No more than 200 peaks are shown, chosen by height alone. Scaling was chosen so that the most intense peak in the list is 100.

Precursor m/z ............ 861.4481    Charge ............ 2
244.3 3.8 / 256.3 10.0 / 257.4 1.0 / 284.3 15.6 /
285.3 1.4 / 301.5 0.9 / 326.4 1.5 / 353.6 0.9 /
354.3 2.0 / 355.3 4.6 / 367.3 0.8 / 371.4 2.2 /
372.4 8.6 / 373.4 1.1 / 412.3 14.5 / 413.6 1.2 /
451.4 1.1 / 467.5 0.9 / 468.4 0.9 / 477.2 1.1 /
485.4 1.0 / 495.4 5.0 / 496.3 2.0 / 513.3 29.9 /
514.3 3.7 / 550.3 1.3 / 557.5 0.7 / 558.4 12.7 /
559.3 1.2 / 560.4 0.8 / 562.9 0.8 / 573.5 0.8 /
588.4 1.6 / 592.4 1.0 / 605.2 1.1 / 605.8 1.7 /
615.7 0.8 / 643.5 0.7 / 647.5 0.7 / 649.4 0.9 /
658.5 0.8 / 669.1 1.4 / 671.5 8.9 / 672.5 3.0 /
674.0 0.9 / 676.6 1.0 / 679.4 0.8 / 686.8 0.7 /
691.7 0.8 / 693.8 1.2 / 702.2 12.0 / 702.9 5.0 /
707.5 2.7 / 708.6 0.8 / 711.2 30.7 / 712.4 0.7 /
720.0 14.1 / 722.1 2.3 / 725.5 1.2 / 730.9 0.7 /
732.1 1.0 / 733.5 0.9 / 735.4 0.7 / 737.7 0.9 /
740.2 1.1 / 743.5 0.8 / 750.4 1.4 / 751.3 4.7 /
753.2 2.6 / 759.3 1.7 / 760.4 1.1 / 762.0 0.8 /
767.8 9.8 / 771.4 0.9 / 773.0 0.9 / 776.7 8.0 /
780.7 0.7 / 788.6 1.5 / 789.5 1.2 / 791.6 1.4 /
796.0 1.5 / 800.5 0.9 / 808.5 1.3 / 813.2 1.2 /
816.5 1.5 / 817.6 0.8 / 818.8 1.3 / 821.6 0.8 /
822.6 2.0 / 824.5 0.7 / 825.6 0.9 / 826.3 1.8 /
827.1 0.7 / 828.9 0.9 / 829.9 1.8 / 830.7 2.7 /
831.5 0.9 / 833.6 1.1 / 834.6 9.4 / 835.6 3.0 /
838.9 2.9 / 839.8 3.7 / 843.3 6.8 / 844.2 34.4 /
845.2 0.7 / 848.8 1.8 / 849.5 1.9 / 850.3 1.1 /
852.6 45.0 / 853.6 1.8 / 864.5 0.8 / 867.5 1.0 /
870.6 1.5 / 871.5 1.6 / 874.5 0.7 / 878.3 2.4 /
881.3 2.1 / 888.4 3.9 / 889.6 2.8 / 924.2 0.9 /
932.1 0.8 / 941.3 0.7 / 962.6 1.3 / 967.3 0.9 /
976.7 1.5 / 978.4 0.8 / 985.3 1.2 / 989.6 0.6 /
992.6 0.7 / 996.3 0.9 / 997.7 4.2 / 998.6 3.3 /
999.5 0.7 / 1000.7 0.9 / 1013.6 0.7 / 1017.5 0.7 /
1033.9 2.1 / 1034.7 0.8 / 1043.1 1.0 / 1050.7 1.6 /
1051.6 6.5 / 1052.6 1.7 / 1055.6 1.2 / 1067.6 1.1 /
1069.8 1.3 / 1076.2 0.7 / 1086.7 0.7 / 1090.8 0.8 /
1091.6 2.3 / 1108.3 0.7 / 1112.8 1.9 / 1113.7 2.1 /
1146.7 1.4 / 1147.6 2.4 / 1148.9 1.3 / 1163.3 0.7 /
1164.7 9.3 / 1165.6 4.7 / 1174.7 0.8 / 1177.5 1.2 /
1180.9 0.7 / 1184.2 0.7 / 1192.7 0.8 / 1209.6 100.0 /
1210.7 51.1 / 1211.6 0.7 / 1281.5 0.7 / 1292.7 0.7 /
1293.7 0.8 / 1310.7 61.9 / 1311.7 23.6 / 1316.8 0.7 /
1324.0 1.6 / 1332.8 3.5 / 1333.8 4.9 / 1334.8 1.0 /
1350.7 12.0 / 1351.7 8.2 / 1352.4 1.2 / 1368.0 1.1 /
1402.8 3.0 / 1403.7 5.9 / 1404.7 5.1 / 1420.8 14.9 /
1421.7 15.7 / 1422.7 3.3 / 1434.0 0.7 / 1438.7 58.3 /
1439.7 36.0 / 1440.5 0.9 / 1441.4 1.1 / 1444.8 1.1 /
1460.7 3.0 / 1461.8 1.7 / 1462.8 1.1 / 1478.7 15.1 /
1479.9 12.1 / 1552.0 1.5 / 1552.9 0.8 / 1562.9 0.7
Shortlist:
  [Carbamidomethyl]-ILQTPDYYLWQPK (prob. 0.60)
  none of these (prob. 0.40)
Identified fragments: 244.3: y2, 256.3: a2, 284.3: b2, 354.3: y3-H2O, 355.3: y3-NH3, 372.4: y3, 373.4: y3 13C, 412.3: b3, 495.4: b4-H2O, 513.3: b4, 514.3: b4 13C, 558.4: y4, 559.3: y4 13C, 671.5: y5, 672.5: y5 13C, 707.5: b6-H2O, 708.6: b6-H2O 13C, 711.2: y11-H2O++, 720.0: y11++, 776.7: y12++, 834.6: y6, 835.6: y6 13C, 852.6: prec-H2O++, 888.4: b7, 997.7: y7, 998.6: y7 13C, 1051.6: b8, 1052.6: b8 13C, 1147.6: b9-NH3, 1164.7: b9, 1165.6: b9 13C, 1209.6: y9, 1210.7: y9 13C, 1310.7: y10, 1311.7: y10 13C, 1332.8: b10-H2O, 1333.8: b10-NH3, 1334.8: b10-NH3 13C, 1350.7: b10, 1351.7: b10 13C, 1420.8: y11-H2O, 1421.7: y11-NH3, 1422.7: y11-NH3 13C, 1438.7: y11, 1439.7: y11 13C, 1460.7: b11-H2O, 1478.7: b11, 1479.9: b11 13C

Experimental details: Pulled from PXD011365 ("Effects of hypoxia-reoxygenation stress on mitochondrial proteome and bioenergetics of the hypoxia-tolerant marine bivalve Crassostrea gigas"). Origin (species): Magallana gigas. The sample: material: gill mitochondria; extract: phosphoprotein-enriched mitochondrial proteins. The proteins underwent trypsin digestion. Ion dissociation was performed by CID. MS2 resolution: low (0.5 m/z tolerance).